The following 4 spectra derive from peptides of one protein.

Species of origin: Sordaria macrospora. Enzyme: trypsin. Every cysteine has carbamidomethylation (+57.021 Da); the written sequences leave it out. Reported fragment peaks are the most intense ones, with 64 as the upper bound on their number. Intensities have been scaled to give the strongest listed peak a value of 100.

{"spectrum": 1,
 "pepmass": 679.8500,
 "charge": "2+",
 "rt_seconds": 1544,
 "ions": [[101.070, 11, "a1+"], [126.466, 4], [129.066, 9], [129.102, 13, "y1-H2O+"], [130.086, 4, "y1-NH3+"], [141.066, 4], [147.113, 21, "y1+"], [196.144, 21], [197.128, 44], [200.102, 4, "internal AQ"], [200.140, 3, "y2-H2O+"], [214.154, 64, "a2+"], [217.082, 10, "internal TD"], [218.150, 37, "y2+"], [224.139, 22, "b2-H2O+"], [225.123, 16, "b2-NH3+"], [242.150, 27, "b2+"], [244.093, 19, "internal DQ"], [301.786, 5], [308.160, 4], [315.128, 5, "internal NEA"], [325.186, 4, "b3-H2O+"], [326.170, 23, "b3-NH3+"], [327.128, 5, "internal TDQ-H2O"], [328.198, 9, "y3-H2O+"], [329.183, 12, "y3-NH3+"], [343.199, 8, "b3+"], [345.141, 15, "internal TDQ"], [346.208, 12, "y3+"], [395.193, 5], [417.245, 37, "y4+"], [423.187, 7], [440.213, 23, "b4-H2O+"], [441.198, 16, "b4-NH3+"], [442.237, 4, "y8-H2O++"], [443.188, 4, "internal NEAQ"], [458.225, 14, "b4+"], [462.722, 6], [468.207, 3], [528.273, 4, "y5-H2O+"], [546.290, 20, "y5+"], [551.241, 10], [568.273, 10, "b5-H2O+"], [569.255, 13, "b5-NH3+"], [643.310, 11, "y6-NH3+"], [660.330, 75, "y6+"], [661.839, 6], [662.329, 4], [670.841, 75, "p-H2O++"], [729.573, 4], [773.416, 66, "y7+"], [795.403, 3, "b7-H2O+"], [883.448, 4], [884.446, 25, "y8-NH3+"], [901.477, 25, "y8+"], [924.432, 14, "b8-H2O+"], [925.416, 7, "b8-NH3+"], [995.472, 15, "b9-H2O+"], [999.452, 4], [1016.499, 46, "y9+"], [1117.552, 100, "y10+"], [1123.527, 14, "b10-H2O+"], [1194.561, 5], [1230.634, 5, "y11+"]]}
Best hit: QLTDQLNEAQAK
Probability: 99%

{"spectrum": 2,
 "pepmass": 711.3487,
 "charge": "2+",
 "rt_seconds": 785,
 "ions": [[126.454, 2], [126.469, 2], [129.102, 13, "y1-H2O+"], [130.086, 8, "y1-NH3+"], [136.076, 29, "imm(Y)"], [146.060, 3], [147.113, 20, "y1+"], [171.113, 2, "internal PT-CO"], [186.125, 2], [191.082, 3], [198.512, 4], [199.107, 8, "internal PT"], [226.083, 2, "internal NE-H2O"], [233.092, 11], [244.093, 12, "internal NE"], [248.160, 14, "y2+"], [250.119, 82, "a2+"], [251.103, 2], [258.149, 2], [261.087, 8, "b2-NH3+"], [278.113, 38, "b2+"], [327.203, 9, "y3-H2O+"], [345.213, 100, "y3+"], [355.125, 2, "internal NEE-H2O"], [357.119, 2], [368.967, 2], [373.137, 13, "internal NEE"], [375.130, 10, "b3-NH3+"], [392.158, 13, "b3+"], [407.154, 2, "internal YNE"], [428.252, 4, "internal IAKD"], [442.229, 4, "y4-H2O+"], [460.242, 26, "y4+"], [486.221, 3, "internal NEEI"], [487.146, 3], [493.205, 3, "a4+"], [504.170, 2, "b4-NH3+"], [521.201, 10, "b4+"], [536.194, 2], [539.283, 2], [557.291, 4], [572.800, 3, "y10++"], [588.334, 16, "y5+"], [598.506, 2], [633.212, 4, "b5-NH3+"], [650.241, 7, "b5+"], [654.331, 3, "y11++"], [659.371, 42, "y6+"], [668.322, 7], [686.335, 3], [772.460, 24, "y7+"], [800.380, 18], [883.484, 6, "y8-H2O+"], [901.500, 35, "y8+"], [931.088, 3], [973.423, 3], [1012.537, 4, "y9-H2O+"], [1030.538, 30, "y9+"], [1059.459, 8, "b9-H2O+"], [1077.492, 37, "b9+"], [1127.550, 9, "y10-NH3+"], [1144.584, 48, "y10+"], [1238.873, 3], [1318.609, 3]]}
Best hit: NYNEEIAKDPTK
Probability: 99%

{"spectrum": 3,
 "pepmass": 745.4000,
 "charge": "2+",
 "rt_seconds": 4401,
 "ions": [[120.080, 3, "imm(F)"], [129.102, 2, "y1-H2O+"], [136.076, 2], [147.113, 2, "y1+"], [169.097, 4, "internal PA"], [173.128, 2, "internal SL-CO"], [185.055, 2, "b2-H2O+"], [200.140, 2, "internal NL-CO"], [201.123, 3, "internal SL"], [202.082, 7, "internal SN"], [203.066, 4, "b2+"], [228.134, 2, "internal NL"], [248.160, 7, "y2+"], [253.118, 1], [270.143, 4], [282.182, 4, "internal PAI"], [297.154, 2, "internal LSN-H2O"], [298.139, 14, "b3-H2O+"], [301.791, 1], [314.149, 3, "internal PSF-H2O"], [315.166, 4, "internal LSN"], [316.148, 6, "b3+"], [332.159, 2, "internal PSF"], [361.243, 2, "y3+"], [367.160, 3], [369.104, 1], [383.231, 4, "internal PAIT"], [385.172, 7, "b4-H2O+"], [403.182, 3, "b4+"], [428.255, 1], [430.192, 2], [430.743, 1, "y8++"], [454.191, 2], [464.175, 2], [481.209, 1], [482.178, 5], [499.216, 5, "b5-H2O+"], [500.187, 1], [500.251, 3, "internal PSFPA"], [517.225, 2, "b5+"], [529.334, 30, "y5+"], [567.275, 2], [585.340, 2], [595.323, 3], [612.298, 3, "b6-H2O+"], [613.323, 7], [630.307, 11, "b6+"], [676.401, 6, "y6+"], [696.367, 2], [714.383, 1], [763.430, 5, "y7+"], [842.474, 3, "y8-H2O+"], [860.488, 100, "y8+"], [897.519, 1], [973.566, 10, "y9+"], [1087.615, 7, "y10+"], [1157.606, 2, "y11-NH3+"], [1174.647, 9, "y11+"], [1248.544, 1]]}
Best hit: DSLSNLPSFPAITK
Probability: 99%

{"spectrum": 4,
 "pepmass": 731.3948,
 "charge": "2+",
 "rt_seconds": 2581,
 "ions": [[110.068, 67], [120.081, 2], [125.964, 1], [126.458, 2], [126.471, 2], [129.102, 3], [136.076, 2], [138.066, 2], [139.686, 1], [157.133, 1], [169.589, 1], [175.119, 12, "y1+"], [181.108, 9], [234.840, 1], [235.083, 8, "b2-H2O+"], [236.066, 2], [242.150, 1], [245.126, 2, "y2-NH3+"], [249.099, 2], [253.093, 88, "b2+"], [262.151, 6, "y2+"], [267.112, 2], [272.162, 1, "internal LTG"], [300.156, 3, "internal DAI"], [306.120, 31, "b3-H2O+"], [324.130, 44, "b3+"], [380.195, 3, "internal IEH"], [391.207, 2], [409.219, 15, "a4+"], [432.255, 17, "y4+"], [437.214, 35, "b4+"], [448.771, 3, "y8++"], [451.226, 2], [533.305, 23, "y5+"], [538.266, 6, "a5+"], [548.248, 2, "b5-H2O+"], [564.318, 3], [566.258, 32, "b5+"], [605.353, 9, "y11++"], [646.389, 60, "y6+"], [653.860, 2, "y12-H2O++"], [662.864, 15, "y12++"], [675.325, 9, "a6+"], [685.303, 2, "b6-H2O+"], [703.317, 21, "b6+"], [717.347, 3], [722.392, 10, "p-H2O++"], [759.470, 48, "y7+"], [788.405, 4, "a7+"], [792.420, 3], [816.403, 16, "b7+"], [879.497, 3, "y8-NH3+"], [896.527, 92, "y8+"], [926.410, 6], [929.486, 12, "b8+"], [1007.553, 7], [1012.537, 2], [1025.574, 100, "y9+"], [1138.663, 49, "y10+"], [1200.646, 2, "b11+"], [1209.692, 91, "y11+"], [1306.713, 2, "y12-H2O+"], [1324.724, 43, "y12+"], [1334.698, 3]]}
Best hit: HDAIEHILTGISR
Probability: 99%

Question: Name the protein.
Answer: C-CAP/cofactor C-like domain-containing protein (SMACR_03695, A0A8S9A1S2).

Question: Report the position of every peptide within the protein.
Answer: HDAIEHILTGISR (45-57), QLTDQLNEAQAK (83-94), DSLSNLPSFPAITK (158-171), NYNEEIAKDPTK (172-183).

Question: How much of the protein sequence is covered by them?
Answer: Covered: 51 of 385 residues = 13%.